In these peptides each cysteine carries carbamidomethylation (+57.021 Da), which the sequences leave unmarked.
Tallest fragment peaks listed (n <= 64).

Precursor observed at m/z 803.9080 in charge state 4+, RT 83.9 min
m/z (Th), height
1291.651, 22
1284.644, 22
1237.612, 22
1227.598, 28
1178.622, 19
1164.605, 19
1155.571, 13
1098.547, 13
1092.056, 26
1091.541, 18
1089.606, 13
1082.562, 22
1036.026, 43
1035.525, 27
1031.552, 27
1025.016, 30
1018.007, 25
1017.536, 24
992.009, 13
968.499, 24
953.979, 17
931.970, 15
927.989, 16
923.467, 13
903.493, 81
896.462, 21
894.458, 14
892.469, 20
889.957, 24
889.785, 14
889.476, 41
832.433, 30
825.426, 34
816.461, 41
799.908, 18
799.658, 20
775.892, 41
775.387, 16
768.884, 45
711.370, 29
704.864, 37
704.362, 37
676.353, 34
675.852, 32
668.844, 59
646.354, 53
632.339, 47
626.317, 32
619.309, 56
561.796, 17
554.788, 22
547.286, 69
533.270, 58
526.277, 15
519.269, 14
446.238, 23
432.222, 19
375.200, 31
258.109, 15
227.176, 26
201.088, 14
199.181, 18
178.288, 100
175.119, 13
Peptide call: unknown
Precursor neutral mass: 3211.603 Da

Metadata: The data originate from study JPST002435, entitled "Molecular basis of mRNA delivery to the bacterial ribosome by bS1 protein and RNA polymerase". The biological source of the sample is Escherichia coli. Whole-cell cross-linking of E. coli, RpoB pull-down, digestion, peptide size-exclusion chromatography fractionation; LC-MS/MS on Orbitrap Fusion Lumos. Sample conditions: fraction: peptide SEC fraction 7. The proteins had been digested by trypsin. Instrument and fragmentation method: Orbitrap Fusion Lumos, HCD.